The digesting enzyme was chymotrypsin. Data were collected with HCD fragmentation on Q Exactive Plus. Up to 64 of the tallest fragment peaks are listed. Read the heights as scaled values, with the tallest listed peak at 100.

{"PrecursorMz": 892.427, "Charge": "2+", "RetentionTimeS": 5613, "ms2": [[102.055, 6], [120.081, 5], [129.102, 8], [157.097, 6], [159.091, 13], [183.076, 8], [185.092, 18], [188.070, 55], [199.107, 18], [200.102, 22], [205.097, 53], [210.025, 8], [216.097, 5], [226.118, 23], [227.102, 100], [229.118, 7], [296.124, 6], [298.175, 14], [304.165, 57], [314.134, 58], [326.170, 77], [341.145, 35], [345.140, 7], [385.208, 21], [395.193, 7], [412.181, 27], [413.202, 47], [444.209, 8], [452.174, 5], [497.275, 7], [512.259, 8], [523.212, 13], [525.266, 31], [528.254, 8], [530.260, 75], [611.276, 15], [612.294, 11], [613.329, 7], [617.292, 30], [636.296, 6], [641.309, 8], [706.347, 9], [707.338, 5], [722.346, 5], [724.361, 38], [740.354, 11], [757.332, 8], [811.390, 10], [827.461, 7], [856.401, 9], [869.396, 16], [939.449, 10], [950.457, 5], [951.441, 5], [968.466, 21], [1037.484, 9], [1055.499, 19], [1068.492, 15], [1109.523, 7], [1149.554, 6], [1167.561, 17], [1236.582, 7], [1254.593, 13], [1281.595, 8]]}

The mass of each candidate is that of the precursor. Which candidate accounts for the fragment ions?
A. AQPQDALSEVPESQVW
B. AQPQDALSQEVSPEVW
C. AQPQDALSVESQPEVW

B (AQPQDALSQEVSPEVW). In terms of matched b and y ions, the counts are 6 for A, 12 for B and 8 for C.

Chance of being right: 99%
Fragment matches:
102.055 E immonium
159.091 W immonium
183.076 b2-NH3
200.102 b2
205.097 y1
296.124 internal SPE-H2O
304.165 y2
314.134 internal SPE
326.170 internal PEV
341.145 internal PQD
345.140 internal SQE
412.181 internal PQDA
413.202 internal EVSP
444.209 internal SQEV
523.212 b5-NH3
525.266 internal PQDAL
530.260 y4
611.276 b6
612.294 internal PQDALS
617.292 y5
706.347 b7-H2O
707.338 b7-NH3
724.361 b7
811.390 b8
939.449 b9
1068.492 b10
1149.554 b11-H2O
1167.561 b11
1236.582 b12-H2O
1254.593 b12